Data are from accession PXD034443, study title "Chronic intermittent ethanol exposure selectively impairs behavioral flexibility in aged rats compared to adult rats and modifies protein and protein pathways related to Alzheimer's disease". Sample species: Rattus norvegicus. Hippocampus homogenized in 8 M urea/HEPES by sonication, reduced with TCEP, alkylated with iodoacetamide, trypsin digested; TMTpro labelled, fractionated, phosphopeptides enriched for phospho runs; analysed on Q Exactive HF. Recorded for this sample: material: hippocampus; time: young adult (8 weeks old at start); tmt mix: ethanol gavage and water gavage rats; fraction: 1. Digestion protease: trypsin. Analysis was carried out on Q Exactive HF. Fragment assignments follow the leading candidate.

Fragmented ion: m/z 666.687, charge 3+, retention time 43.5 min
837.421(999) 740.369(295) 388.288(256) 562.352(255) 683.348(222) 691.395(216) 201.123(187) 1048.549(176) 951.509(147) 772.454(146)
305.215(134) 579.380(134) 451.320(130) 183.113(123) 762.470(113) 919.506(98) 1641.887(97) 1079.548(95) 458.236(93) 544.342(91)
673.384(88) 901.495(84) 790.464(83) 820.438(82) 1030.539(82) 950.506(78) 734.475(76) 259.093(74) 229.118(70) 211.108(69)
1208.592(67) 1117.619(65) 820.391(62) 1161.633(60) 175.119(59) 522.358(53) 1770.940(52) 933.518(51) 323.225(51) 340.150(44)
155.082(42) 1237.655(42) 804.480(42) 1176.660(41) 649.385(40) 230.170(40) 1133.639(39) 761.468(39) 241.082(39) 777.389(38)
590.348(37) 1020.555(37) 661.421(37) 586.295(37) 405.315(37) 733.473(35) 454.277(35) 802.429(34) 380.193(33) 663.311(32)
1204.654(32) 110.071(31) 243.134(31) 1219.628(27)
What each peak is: 175.119: y1 +R | 458.236: y4 +GPE | 586.295: y5 +Q | 683.348: y6 +P | 740.369: y7 +G | 837.421: y8 +P | 950.506: y9 +L | 1079.548: y10 +E | 1208.592: y11 +E | 229.118: b2 +EV | 790.464: b4 +EK(tmtpro) | 919.506: b5 +E | 1048.549: b6 +E | 1161.633: b7 +L | 820.391: y8-NH3 | 211.108: b2-H2O | 340.150: b3-H2O | 772.454: b4-H2O | 901.495: b5-H2O | 1030.539: b6-H2O | 201.123: a2 | 762.470: a4 | 1020.555: a6 | 1133.639: a7 | 155.082: internal PG | 241.082: internal EE-H2O | 243.134: internal EL | 259.093: internal EE | 380.193: internal PGPQ | 544.342: internal EK(tmtpro)-H2O | 562.352: internal EK(tmtpro) | 661.421: internal VEK(tmtpro) | 673.384: internal EK(tmtpro)E-H2O | 691.395: internal EK(tmtpro)E | 804.480: internal K(tmtpro)EEL | 820.438: internal EK(tmtpro)EE | 305.215: tag ion
ID: EVEK(tmtpro)EELPGPQGPER (almost certain)
PTMs: a TMTpro tag on K4 | Calculated monoisotopic mass: 1997.0390 Da | Matched intensity: 72% | Bond coverage: 10 of 14 | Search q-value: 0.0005 | Observed mass: 1997.039 Da | Order not shown by the fragments: E1-V2, E3-K4, G12-E14